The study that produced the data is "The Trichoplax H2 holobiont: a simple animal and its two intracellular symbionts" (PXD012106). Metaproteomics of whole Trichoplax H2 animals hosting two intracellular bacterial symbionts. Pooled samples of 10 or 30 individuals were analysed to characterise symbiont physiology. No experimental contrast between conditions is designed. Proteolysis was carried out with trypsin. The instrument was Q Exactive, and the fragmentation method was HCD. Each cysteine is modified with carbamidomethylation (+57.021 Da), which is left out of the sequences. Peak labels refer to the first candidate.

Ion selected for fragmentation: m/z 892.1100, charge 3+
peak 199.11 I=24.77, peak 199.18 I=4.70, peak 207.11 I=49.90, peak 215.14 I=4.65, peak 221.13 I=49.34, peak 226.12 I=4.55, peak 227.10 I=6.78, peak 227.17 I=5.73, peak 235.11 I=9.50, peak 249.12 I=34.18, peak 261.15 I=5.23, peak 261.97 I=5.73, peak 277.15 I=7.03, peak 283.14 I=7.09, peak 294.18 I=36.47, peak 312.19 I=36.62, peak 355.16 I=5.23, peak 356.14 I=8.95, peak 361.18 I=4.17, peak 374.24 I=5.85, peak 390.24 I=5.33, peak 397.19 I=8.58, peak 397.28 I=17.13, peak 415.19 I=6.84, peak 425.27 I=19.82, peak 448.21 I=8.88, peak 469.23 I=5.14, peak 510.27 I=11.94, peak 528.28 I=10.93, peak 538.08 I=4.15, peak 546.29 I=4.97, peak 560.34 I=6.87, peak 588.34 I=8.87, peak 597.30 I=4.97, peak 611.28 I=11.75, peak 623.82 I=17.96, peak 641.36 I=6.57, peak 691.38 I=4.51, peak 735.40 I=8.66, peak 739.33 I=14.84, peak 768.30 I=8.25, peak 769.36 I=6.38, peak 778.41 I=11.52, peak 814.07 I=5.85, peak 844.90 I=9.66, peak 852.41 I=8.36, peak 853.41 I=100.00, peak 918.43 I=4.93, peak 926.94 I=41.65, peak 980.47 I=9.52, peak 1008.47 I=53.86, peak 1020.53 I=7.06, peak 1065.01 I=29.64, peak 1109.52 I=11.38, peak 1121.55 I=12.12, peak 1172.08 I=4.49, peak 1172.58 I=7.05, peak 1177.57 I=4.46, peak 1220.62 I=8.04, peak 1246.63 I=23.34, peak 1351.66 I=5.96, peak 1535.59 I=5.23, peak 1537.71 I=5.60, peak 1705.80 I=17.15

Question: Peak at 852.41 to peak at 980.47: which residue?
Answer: The gap equals 128.06 and corresponds to glutamine (Q), which has a residue mass of 128.06.

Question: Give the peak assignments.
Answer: 853.41 = y15²⁺, 1008.47 = y17²⁺, 207.11 = a2, 926.94 = y16²⁺, 312.19 = PTL internal, 294.18 = PTL-H2O internal, 1065.01 = y18²⁺, 199.11 = PT internal, 425.27 = PTLI internal, 1705.80 = y15, 739.33 = y6, 1121.55 = y19²⁺, 611.28 = y5, 1109.52 = y9, 528.28 = b5-H2O, 844.90 = y15-NH3²⁺, 980.47 = y8, 235.11 = b2, 448.21 = y4, 588.34 = PTLIY internal, 735.40 = PTLIYF internal, 852.41 = y7, 1172.58 = y20²⁺ iso1, 277.15 = IY internal, 415.19 = b4-H2O, 641.36 = b6-H2O, 769.36 = y13²⁺, 1351.66 = y11, 814.07 = y21³⁺, 227.17 = LI internal, 1537.71 = y13, 390.24 = LIY internal, 355.16 = PAGE internal, 597.30 = PAGENK internal, 546.29 = b5, 918.43 = y16-NH3²⁺, 199.18 = LI-CO internal, 215.14 = TL internal, 226.12 = PAG internal, 1172.08 = y20²⁺, 361.18 = y3

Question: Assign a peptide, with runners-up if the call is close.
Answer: SFPTLIYFPAGENKEQIQYSGER (near certain)